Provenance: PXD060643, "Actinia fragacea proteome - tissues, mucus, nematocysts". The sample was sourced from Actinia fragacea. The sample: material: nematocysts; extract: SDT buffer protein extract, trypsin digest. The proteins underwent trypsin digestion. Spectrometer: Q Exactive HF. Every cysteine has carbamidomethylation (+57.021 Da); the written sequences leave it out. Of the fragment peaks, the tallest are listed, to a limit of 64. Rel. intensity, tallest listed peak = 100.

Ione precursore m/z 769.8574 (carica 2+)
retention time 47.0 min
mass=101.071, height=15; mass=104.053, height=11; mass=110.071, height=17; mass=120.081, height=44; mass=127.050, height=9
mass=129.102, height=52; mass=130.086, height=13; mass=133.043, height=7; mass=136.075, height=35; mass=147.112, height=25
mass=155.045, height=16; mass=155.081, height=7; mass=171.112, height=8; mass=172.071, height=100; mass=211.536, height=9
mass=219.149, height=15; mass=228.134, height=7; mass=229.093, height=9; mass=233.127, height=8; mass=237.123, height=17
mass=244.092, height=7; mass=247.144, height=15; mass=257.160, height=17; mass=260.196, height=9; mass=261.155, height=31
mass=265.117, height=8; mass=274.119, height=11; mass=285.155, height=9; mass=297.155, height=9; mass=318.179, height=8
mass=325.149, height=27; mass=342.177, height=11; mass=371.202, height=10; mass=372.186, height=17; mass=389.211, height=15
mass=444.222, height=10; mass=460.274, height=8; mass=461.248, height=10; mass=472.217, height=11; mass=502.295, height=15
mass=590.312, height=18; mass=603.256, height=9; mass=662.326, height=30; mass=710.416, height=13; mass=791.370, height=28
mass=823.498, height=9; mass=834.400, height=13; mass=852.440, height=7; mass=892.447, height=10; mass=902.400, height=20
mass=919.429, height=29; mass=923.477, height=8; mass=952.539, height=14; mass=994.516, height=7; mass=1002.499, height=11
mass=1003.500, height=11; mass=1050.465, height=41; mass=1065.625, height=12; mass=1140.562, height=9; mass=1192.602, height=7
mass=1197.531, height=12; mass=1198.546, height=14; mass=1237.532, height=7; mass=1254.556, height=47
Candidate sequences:
- GNIGFMQECLQNK	almost certain, 99%
PTMs: only the fixed ones | Chemical formula: C64H103N19O21S2 | Theoretical neutral mass: 1537.7017 Da | Explained intensity: 66% | Protein: Osteoclast-stimulating factor 1 (LOC116295876, A0A6P8I444) | Location: 89-101 | Stretches of unproven order: G1-N2
Fragment ions:
* 101.071 = immonium Q
* 104.053 = immonium M
* 120.081 = immonium F
* 129.102 = y1-H2O
* 130.086 = y1-NH3
* 133.043 = immonium C(cam)
* 147.112 = y1
* 155.045 = b2-NH3
* 171.112 = int IG
* 172.071 = b2
* 228.134 = int NI
* 257.160 = a3
* 261.155 = y2
* 274.119 = int CL
* 285.155 = b3
* 318.179 = int IGF
* 325.149 = b4-NH3
* 342.177 = b4
* 371.202 = y3-H2O
* 372.186 = y3-NH3
* 389.211 = y3
* 472.217 = b5-NH3
* 502.295 = y4
* 603.256 = b6-NH3
* 662.326 = y5
* 791.370 = y6
* 902.400 = y7-NH3
* 919.429 = y7
* 1050.465 = y8
* 1197.531 = y9
* 1237.532 = y10-NH3
* 1254.556 = y10